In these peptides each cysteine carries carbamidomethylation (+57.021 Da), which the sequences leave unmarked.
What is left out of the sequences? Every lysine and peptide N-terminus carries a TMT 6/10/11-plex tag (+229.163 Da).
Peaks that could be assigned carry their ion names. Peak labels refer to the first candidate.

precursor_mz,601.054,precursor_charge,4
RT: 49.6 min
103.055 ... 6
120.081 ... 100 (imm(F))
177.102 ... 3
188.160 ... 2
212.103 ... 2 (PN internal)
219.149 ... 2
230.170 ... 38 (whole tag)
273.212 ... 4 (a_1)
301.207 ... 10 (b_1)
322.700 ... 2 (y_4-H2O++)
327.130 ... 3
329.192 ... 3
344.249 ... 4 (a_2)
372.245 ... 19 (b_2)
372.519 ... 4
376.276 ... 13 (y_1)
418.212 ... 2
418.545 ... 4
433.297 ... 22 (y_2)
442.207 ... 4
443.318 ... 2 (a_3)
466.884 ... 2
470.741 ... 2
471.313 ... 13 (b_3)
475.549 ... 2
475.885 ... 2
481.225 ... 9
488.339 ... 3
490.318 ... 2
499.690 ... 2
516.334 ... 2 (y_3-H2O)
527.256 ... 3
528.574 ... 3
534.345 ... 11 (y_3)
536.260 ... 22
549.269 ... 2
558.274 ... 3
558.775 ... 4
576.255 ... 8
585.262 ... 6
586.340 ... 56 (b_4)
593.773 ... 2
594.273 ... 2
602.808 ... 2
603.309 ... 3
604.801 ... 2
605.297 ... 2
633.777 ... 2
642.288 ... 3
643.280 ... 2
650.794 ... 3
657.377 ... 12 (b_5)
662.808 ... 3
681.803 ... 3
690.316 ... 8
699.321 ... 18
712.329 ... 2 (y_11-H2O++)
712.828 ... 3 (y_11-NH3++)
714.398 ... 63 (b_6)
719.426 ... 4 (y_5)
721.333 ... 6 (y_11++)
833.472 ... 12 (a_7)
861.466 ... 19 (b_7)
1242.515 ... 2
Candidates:
- AAVDAGFVPNDMQVGQTGK + a calcium ion in place of two protons (+37.947 Da) (site open) (confidence 0.90)
Protein: Electron transfer flavoprotein subunit alpha, mitochondrial (Etfa, Q99LC5); Neutral mass: 2400.187 Da

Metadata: Sample from Mus musculus. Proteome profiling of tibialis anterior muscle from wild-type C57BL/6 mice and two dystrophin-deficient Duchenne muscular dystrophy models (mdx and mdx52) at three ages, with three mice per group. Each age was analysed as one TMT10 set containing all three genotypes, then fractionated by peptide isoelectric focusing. Recorded for this sample: strain: C57BL/6 background; material: tibialis anterior muscle; health: mixed: healthy and Duchenne muscular dystrophy models; time: 16 weeks of age; multiplexed genotypes: wild type, mdx, mdx52 (3 mice each); fraction: IEF fraction 25. Enzyme used for proteolysis: trypsin. Precursors were fragmented using HCD; instrument: Q Exactive.